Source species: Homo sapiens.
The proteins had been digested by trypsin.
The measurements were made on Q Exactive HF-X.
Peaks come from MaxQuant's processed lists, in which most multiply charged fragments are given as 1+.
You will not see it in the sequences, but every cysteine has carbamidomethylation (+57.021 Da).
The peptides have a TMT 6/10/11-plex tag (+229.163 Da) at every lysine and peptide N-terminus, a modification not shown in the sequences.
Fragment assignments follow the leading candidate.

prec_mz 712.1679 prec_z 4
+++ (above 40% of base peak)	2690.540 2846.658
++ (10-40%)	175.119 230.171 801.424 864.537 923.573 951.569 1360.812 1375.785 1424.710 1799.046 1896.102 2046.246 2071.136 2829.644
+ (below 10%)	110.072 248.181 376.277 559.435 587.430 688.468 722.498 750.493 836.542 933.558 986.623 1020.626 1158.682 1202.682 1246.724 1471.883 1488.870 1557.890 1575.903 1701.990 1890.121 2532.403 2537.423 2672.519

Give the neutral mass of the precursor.
Result 2844.642 Da; calc: (m/z − 1.00728) × 4.

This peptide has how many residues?
19 residues.

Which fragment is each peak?
175.12	y1
230.17	whole tag
559.44	a1
587.43	b1
722.50	a2
750.49	b2
801.42	y7
836.54	a3
864.54	b3
923.57	a4
933.56	b4-H2O
951.57	b4
1158.68	y8
1246.72	b7
1471.88	y11

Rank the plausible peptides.
KYNSPPTQLSLKPNSQSLR (prob. 99%)

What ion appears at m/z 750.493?
The peak at m/z 750.493 is b2: the first 2 residues (KY), charge 1+.

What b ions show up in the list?
b1, b2, b3, b4 and b7.